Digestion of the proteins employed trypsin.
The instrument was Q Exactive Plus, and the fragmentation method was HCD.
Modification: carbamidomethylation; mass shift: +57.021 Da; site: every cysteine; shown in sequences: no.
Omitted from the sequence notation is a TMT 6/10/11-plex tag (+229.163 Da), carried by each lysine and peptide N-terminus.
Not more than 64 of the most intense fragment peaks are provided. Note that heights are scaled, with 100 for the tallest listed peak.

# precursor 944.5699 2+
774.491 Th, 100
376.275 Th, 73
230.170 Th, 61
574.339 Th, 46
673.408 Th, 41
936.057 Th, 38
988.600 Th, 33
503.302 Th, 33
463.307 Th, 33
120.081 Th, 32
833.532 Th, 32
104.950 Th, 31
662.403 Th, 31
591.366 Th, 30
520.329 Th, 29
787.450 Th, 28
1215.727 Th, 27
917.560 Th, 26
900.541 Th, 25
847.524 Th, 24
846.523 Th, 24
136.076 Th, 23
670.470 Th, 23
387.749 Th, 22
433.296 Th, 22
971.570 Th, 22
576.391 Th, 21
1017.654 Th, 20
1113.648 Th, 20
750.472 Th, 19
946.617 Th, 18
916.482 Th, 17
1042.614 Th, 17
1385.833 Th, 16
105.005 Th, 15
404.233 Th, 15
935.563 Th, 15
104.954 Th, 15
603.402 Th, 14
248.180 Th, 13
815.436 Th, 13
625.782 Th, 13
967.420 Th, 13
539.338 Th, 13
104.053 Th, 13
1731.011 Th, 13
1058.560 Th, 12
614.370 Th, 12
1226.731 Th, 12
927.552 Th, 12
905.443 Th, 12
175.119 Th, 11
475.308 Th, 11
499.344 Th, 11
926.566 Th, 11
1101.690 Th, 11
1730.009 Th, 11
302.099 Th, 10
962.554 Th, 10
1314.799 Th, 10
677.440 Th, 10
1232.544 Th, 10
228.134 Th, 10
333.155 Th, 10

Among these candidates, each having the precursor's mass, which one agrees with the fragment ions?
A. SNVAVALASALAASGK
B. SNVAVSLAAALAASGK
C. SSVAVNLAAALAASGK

SSVAVNLAAALAASGK, option C. Matched ions (b and y): 9 for A, 15 for B and 22 for C.

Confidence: 99%
Ions assigned: 376.28 (y1+) | 433.30 (y2+) | 520.33 (y3+) | 591.37 (y4+) | 662.40 (y5+) | 846.52 (y7+) | 917.56 (y8+) | 988.60 (y9+) | 1101.69 (y10+) | 1215.73 (y11+) | 1314.80 (y12+) | 1385.83 (y13+) | 404.23 (b2+) | 503.30 (b3+) | 574.34 (b4+) | 673.41 (b5+) | 787.45 (b6+) | 900.54 (b7+) | 971.57 (b8+) | 1042.61 (b9+) | 1113.65 (b10+) | 1226.73 (b11+) | 475.31 (a3+) | 935.56 (precursor-H2O++) | 936.06 (precursor-NH3++) | 228.13 (internal NL) | 230.17 (tag ion) | 847.52 (y7+ isotope)